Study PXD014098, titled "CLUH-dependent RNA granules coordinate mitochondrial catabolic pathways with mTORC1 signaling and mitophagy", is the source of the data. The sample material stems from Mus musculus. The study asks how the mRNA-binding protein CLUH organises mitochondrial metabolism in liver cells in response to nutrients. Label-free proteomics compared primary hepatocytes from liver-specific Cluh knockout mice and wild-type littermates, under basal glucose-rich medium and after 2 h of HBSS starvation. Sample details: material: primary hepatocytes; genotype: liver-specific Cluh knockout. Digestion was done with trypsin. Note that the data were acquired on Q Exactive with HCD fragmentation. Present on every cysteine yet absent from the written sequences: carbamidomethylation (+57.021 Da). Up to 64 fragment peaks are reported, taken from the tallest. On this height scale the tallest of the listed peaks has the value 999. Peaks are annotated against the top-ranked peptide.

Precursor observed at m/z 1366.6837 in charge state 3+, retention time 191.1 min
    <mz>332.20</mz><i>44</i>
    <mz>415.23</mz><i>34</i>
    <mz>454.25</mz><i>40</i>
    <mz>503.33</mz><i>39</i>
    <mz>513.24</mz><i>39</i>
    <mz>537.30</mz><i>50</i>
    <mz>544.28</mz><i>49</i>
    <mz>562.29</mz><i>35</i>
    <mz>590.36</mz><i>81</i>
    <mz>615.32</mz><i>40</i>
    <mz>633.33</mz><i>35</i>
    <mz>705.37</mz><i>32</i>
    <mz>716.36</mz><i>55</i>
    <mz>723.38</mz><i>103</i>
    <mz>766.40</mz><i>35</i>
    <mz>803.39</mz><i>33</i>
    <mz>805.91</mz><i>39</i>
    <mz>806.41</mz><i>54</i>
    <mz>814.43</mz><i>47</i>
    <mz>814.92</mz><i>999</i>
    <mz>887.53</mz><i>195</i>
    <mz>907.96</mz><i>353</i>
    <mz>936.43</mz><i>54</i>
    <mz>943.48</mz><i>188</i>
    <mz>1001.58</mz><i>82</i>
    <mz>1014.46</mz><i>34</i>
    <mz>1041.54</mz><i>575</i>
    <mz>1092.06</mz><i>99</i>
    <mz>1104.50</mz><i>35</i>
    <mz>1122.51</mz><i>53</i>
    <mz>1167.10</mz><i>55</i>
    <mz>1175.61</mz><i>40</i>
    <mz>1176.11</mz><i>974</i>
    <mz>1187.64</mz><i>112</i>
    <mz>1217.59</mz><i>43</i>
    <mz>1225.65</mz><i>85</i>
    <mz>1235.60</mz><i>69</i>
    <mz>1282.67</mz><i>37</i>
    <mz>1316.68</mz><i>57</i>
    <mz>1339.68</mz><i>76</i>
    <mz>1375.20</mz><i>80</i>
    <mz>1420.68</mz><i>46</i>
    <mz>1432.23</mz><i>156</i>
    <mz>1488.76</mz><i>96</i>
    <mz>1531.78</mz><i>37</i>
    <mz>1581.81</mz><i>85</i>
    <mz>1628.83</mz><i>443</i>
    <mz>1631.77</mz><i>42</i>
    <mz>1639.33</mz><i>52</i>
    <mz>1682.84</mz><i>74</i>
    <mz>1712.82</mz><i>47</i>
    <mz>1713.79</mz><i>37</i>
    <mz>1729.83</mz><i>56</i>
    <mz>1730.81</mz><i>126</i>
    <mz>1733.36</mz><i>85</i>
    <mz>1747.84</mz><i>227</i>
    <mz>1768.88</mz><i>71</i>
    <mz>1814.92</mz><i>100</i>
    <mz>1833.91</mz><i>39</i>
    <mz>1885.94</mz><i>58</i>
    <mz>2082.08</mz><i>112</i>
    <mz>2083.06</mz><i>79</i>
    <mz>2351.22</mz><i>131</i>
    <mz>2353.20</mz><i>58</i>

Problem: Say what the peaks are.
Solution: 332.20 [b(3)]; 415.23 [b(4)-H2O]; 454.25 [int. PVAW]; 503.33 [y(4)]; 537.30 [int. PATPVA]; 544.28 [b(5)-H2O]; 562.29 [b(5)]; 590.36 [y(5)]; 615.32 [b(6)-H2O]; 633.33 [b(6)]; 716.36 [b(7)-H2O]; 766.40 [y(14)(2+)]; 803.39 [b(8)-H2O]; 805.91 [y(15)-H2O(2+)]; 806.41 [y(15)-NH3(2+)]; 814.92 [y(15)(2+)]; 887.53 [y(8)]; 907.96 [y(16)(2+)]; 936.43 [b(9)]; 943.48 [y(17)(2+)]; 1001.58 [y(9)]; 1041.54 [y(19)(2+)]; 1092.06 [y(20)(2+)]; 1104.50 [b(10)-H2O]; 1122.51 [b(10)]; 1167.10 [y(22)-H2O(2+)]; 1176.11 [y(22)(2+)]; 1187.64 [y(11)]; 1217.59 [b(11)-H2O]; 1225.65 [y(23)(2+)]; 1235.60 [b(11)]; 1282.67 [y(24)(2+)]; 1316.68 [y(12)]; 1339.68 [y(25)(2+)]; 1375.20 [y(26)(2+)]; 1420.68 [b(13)]; 1432.23 [y(27)(2+)]; 1488.76 [y(28)(2+)]; 1531.78 [y(14)]; 1581.81 [y(29)(2+)]; 1628.83 [y(15)]; 1639.33 [y(30)(2+)]; 1682.84 [y(31)(2+)]; 1729.83 [b(16)-H2O]; 1730.81 [b(16)-NH3]; 1733.36 [y(32)(2+)]; 1747.84 [b(16)]; 1768.88 [y(33)(2+)]; 1814.92 [y(16)]; 1885.94 [y(17)]; 2082.08 [y(19)]; 2351.22 [y(22)]

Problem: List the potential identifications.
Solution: LFATEATSDWLNANNVPATPVAWPSQEGQ[Deamidated]NPSLSSIRK (strong); LFATEATSDWLNANNVPATPVAWPSQEGQN[Deamidated]PSLSSIRK (very weak)

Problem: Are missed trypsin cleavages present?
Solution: Count: 1. Location: after R37.

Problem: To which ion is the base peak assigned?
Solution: Peak m/z 814.92 -> y(15)(2+): the last 15 residues (PSQEGQNPSLSSIRK), charge 2+.